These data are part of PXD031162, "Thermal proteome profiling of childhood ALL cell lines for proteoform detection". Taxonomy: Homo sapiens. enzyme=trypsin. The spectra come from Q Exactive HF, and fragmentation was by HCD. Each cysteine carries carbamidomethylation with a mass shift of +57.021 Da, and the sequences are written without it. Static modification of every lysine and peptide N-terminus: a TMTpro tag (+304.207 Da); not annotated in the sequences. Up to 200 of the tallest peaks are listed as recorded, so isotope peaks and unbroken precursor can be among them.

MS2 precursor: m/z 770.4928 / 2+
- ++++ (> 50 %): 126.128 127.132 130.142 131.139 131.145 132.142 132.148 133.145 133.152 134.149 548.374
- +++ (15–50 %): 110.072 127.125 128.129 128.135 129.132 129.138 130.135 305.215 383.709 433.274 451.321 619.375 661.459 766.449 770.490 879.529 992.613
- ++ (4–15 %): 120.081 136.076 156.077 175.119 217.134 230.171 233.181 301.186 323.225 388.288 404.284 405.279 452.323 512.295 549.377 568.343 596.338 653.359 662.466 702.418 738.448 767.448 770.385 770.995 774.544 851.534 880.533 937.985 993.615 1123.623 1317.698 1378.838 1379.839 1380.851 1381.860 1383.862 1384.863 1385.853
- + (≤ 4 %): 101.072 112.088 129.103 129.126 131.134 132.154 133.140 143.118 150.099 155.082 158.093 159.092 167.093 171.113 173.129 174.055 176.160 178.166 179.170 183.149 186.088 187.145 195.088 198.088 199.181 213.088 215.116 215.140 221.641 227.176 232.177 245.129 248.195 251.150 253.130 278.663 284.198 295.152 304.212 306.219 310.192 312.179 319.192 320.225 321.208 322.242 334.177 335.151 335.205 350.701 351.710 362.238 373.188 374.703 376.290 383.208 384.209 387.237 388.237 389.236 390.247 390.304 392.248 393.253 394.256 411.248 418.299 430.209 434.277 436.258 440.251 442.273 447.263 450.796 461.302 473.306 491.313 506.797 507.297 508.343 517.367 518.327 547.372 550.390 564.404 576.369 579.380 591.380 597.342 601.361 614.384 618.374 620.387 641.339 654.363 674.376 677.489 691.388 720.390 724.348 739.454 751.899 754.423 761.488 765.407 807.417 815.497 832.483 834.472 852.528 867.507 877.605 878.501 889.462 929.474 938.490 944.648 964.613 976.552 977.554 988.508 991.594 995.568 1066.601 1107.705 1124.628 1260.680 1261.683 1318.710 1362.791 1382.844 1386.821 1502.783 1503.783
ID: QYGLILPK (99%)
PTMs: only the fixed ones
Explained intensity: 77%
Protein's organism: Homo sapiens
Measured neutral mass: 1538.971 Da
Order not shown by the fragments: none
Annotated peaks: imm Q at 101.072; tag reporter at 126.128; tag reporter at 127.125; tag reporter at 127.132; tag reporter at 128.129; tag reporter at 128.135; tag reporter at 129.126; tag reporter at 129.132; tag reporter at 129.138; tag reporter at 130.135; tag reporter at 130.142; tag reporter at 131.134; tag reporter at 131.139; tag reporter at 131.145; tag reporter at 132.142; tag reporter at 132.148; tag reporter at 132.154; tag reporter at 133.140; tag reporter at 133.145; tag reporter at 133.152; tag reporter at 134.149; imm Y at 136.076; internal GL-CO at 143.118; internal GL at 171.113; internal LI-CO at 199.181; internal LI at 227.176; internal GLI at 284.198; tag ion at 305.215; tag ion M+1 at 306.219; internal YGL at 334.177; a1 at 405.279; b1 at 433.274; b1 M+1 at 434.277; internal YGLI at 447.263; y1 at 451.321; y1 M+1 at 452.323; y2 at 548.374; y2 M+1 at 549.377; a2 at 568.343; b2 at 596.338; b2 M+1 at 597.342; b3 at 653.359; b3 M+1 at 654.363; y3 at 661.459; y3 M+1 at 662.466; a4 at 738.448; a4 M+1 at 739.454; precursor-H2O^2 at 761.488; b4 at 766.449; b4 M+1 at 767.448; precursor^2 at 770.490; precursor^2 M+1 at 770.995; y4 at 774.544; a5 at 851.534; b5 at 879.529; b5 M+1 at 880.533; y6 at 944.648; a6 at 964.613; b6 at 992.613; b6 M+1 at 993.615; y7 at 1107.705